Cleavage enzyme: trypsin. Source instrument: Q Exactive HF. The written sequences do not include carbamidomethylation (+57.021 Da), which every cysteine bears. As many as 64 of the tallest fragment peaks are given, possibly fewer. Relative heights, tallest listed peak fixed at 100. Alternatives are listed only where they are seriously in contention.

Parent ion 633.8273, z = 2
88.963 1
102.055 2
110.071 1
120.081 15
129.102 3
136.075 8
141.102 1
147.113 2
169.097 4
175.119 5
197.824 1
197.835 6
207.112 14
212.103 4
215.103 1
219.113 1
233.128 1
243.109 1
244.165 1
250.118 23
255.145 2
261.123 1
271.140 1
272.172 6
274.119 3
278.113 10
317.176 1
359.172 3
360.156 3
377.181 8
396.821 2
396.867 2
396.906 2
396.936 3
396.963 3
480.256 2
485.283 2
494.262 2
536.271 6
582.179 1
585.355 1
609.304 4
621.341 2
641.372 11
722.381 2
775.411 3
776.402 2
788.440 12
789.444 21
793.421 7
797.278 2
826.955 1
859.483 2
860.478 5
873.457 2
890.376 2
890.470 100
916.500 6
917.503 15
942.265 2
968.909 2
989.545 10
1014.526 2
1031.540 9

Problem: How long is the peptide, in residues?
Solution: Residue count: 11.

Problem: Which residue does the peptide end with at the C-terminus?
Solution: Arginine (R).

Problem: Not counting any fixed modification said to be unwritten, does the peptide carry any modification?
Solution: Negative.

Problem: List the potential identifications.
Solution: NYVPAIETGFR 0.99

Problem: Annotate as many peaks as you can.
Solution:
890.470,y8
250.118,a2
120.081,imm F
278.113,b2
989.545,y9
136.075,imm Y
377.181,b3
793.421,y7
175.119,y1
609.304,y5
169.097,int PA
359.172,b3-H2O
360.156,b3-NH3
775.411,y7-H2O
776.402,y7-NH3
873.457,y8-NH3
722.381,y6
480.256,y4
102.055,imm E
141.102,int PA-CO
Likely interfering peptide: SFNGAFGVNVPR [z=2] - y2 272.172, y4 485.283, y6 641.372, y7 788.440, y8 859.483, y9 916.500